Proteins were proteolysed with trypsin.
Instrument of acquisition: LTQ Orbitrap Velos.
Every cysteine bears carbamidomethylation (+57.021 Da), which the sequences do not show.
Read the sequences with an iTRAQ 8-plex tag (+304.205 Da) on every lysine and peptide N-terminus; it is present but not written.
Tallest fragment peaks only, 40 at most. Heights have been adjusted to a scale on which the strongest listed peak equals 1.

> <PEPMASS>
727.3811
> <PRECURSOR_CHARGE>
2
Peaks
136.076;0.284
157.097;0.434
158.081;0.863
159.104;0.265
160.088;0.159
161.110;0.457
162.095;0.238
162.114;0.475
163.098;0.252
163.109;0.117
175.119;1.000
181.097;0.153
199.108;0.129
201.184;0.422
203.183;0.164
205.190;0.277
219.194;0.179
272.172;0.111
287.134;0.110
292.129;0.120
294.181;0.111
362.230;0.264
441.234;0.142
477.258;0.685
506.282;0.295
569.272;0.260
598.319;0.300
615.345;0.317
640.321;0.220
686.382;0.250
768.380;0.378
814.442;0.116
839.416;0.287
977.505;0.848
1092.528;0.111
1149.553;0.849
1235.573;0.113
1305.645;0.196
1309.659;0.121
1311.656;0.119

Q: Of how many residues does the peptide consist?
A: Its length is 10 residues.

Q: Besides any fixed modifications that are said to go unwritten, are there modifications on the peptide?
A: No, none.

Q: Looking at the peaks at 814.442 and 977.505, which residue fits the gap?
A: The match is tyrosine (Y): gap 163.063, residue mass 163.063.

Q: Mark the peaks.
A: 175.119 y1, 977.505 y8, 477.258 b2, 768.380 b4, 615.345 y5, 598.319 y5-NH3, 839.416 b5, 136.076 imm Y, 362.230 b1, 686.382 y6, 640.321 b3, 181.097 PT-H2O internal, 441.234 PTLE internal, 199.108 PT internal, 292.129 YQ internal, 814.442 y7, 1092.528 y9, 287.134 y2-NH3

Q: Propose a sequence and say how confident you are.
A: GDYQAPTLER (high)

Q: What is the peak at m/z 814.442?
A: m/z 814.442 is due to y7, that is, the last 7 residues (QAPTLER), charge 1+.

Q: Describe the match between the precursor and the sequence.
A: The error is -2.7 ppm relative to the theoretical m/z of 727.3831.

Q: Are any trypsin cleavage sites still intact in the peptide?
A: No.

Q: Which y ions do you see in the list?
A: y1, y5, y6, y7, y8 and y9.